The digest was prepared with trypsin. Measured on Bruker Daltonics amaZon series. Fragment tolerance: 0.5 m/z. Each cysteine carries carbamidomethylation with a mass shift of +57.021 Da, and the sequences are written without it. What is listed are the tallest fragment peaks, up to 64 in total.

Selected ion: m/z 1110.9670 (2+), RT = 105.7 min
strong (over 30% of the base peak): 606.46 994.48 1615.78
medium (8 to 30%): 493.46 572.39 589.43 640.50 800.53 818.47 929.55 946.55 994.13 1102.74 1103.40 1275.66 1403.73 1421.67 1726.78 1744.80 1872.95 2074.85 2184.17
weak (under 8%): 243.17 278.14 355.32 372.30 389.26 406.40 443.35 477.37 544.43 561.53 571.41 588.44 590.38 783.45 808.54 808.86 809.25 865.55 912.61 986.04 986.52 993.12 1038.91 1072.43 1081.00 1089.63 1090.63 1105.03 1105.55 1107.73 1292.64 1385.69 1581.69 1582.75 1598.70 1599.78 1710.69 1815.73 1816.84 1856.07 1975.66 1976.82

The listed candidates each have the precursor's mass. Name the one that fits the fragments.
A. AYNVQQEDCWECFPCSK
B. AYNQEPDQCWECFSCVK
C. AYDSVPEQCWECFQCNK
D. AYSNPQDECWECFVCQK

AYNQEPDQCWECFSCVK, choice B.

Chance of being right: 99%
Labelled peaks:
y3	406.40
b4	477.37
y4	493.46
b5-18	588.44
b5-17	589.43
b5-17 iso1	590.38
b5	606.46
y5	640.50
y6-17	783.45
y6	800.53
y12^2	808.54
b7	818.47
y7	929.55
b8	946.55
y15^2	994.13
b9-17	1089.63
y9	1275.66
b10	1292.64
y10-18	1385.69
y10	1403.73
b11	1421.67
b12	1581.69
b12 iso1	1582.75
y12	1615.78
b13-18	1710.69
y13-18	1726.78
y13	1744.80
b14	1815.73
b14 iso1	1816.84
y14	1872.95
b16	2074.85